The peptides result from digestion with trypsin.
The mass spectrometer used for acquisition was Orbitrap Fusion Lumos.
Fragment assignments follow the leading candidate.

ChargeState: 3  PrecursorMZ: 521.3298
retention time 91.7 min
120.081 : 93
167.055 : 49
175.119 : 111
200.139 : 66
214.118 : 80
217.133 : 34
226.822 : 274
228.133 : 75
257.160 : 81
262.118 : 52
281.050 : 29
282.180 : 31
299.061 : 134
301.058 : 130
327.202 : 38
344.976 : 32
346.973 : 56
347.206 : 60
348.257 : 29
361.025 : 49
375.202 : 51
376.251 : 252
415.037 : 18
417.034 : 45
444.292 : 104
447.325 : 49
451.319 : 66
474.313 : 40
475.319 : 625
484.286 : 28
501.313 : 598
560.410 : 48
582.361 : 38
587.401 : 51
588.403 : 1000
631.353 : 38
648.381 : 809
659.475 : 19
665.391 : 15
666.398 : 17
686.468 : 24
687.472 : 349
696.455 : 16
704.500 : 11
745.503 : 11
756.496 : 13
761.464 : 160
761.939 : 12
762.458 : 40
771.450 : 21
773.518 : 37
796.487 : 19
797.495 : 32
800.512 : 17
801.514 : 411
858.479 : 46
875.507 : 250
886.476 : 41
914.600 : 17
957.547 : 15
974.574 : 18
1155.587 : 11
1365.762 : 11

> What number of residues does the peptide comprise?
Number of residues: 12.

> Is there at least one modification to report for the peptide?
Yes. To be listed: a TMTpro tag on the N-terminus.

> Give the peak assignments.
120.081 [imm. F], 175.119 [y1+], 200.139 [internal NI-CO], 214.118 [internal VN], 228.133 [internal NI], 257.160 [y2-NH3+], 262.118 [internal FGG], 327.202 [internal LVN], 348.257 [a1+], 375.202 [internal NIF], 376.251 [b1+], 444.292 [y4+], 447.325 [a2+], 475.319 [b2+], 484.286 [y5-NH3+], 501.313 [y5+], 560.410 [a3+], 588.403 [b3+], 631.353 [y6-NH3+], 648.381 [y6+], 659.475 [a4+], 687.472 [b4+], 761.464 [y7+], 773.518 [a5+], 801.514 [b5+], 858.479 [y8-NH3+], 875.507 [y8+], 914.600 [b6+], 957.547 [y9-NH3+], 974.574 [y9+]

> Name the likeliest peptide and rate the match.
(+304.21)-AVLVNIFGGIVR (prob. 99%)